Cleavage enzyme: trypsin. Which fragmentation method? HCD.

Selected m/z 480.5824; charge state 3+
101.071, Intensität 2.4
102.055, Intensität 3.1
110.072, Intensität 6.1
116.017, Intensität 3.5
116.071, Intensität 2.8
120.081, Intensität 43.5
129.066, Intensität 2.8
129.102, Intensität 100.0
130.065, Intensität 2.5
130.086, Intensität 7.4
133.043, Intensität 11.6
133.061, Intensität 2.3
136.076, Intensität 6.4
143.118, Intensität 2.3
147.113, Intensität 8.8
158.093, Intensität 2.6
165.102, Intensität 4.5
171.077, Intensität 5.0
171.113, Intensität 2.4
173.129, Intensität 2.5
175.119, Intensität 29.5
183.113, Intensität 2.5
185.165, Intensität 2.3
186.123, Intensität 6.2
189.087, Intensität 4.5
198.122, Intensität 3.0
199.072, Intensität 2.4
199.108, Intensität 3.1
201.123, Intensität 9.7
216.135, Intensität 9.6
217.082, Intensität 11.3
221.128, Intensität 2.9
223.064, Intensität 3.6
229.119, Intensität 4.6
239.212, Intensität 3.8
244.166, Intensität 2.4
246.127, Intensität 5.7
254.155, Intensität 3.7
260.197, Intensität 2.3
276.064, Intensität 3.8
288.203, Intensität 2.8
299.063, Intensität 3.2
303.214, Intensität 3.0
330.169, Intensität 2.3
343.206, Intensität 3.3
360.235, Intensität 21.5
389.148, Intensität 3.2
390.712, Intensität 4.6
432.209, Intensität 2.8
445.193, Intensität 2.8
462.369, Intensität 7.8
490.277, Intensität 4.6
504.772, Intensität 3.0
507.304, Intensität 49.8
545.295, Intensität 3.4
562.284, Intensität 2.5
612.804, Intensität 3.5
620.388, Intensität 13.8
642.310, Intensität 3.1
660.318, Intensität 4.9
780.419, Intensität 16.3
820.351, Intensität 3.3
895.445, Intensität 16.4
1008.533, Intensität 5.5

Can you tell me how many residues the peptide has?
Number of residues: 12.

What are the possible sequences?
SKTDLDC(cam)IFGKR (prob. 95%)

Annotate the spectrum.
175.119	y1
303.214	y2
360.235	y3
507.304	y4
254.155	y4++
620.388	y5
780.419	y6
390.712	y6++
895.445	y7
1008.533	y8
504.772	y8++
562.284	y9++
612.804	y10++
216.135	b2
432.209	b4
545.295	b5
660.318	b6
820.351	b7
158.093	y1-NH3
343.206	y3-NH3
490.277	y4-NH3
198.122	b2-H2O
199.108	b2-NH3
642.310	b6-H2O
186.123	int(GK)
189.087	int(TD-CO)
199.072	int(TD-H2O)
201.123	int(DL-CO)
217.082	int(TD)
229.119	int(DL)
276.064	int(DC(cam))
389.148	int(LDC(cam))
445.193	int(TDLD)
120.081	immonium F
133.043	immonium C(cam)

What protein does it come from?
PIN2/TERF1-interacting telomerase inhibitor 1 (PINX1, Q96BK5), residues 139 to 150.

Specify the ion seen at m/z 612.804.
Peak at m/z 612.804, assigned y10++: the last 10 residues (TDLDCIFGKR), charge 2+.

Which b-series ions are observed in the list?
b2, b4, b5, b6 and b7.

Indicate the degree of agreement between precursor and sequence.
Using the theoretical m/z of 480.5819, one obtains an error of +1.1 ppm.